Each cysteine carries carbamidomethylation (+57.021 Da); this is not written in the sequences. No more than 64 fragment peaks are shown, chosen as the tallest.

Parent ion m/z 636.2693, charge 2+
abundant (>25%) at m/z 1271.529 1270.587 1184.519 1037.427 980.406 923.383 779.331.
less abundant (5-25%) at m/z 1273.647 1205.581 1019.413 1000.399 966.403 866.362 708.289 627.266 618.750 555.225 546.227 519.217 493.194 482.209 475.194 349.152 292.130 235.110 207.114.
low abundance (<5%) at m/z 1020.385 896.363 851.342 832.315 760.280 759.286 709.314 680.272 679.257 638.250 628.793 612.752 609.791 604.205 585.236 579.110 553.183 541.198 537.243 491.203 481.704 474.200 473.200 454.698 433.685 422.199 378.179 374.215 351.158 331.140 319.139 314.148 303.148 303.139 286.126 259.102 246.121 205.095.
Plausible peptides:
* SFGGGSADGNGSMK (99%)
PTMs: none
Calculated mass: 1270.5248 Da
Explained intensity: 75%
Source protein: Pyruvate, phosphate dikinase (Amuc_1974, B2UNS1)
Location: 18-31
Measured neutral mass: 1270.524 Da
Termini: one end was not made by the enzyme
Residues the ladder does not order: G9-N10, G11-K14
Peak assignments: int. FG 205.095; a2 207.114; b2 235.110; int. NGS 259.102; b3 292.130; int. FGGG 319.139; b4-H2O 331.140; b4 349.152; y4 422.199; y9 2+ 433.685; b6-H2O 475.194; y11-H2O 2+ 481.704; y12 2+ 519.217; b7-H2O 546.227; precursor-H2O 2+ 627.266; b8 679.257; y7 708.289; y8 779.331; b10-H2O 832.315; y9 866.362; y10 923.383; y11 980.406; y12-H2O 1019.413; y12-NH3 1020.385; y12 1037.427; y13 1184.519; precursor 1271.529

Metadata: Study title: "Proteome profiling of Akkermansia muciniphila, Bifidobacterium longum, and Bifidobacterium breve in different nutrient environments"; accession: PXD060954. Organism: Akkermansia muciniphila ATCC BAA-835. Experimental condition: strain: ATCC BAA-835; treatment: monoculture; medium: BHI base medium; material: cell pellet; time: 24 h. The proteins were cleaved with trypsin. Acquisition was done on timsTOF Pro.